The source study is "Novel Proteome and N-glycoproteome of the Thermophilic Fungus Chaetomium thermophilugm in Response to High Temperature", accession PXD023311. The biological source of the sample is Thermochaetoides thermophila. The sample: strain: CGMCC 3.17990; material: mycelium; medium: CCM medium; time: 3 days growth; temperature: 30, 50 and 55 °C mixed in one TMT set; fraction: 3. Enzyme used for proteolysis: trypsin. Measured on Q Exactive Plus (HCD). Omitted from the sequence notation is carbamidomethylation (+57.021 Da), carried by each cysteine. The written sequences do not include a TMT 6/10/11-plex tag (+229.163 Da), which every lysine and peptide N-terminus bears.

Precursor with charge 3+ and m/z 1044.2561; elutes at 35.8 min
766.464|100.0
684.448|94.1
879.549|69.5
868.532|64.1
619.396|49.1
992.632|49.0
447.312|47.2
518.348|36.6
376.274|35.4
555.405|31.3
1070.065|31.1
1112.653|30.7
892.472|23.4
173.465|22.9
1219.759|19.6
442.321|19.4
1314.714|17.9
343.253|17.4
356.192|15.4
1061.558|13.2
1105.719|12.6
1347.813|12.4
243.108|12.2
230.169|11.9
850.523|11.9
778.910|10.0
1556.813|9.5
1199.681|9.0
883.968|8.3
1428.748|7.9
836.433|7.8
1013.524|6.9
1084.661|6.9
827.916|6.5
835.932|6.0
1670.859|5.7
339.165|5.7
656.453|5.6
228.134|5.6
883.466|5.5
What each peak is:
m/z 376.274: y1
m/z 447.312: y2
m/z 518.348: y3
m/z 619.396: y4
m/z 766.464: y5
m/z 879.549: y6
m/z 992.632: y7
m/z 1105.719: y8
m/z 1219.759: y9
m/z 1347.813: y10
m/z 343.253: b1
m/z 442.321: b2
m/z 555.405: b3
m/z 684.448: b4
m/z 868.532: b6
m/z 1112.653: b8
m/z 1199.681: b9
m/z 1314.714: b10
m/z 1428.748: b11
m/z 1556.813: b12
m/z 1670.859: b13
m/z 850.523: b6-H2O
m/z 656.453: a4
m/z 1084.661: a8
m/z 228.134: internal-NL
m/z 243.108: internal-NQ
m/z 356.192: internal-QNL
m/z 230.169: cleaved tag
Interpretation: IVLEPSPFSDNQNLQNLLIFTAAK (99%)
Intensity explained: 85%
Backbone bonds with an ion: 21 of 23
Organism: Chaetomium thermophilum
Observed mass: 3129.746 Da
Order not fixed by the main ion series: P5-S6, P7-F8